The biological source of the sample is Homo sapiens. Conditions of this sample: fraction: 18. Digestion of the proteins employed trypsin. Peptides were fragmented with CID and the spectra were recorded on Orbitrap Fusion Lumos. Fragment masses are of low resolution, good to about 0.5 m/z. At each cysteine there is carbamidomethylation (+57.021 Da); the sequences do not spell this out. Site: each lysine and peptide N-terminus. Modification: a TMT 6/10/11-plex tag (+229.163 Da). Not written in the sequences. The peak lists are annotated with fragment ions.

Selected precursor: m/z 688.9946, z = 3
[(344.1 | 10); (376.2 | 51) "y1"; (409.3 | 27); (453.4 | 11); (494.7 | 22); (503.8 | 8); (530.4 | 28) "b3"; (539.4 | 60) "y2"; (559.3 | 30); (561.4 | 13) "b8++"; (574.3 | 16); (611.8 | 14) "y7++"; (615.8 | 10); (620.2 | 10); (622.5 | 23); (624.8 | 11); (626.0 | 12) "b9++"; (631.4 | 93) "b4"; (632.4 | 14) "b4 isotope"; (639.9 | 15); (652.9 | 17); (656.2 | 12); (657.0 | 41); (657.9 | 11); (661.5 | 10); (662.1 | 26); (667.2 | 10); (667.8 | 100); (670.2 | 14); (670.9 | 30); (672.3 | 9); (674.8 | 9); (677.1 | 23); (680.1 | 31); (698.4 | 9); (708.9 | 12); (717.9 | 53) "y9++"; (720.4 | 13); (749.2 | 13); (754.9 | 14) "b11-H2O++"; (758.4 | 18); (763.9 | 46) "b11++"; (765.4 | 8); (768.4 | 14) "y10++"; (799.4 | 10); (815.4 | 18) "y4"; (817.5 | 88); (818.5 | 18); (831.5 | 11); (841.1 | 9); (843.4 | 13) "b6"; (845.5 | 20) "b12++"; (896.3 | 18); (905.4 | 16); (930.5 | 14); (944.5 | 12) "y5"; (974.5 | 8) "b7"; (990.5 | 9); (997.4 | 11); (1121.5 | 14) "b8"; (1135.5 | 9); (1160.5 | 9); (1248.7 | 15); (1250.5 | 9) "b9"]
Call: NSVTPDMM[+15.9949]EEM[+15.9949]YK, 0.60; or NSVTPDM[+15.9949]MEEM[+15.9949]YK, 0.35
The peaks do not settle the modification site.
Protein's organism: Homo sapiens | Observed mass: 2063.962 Da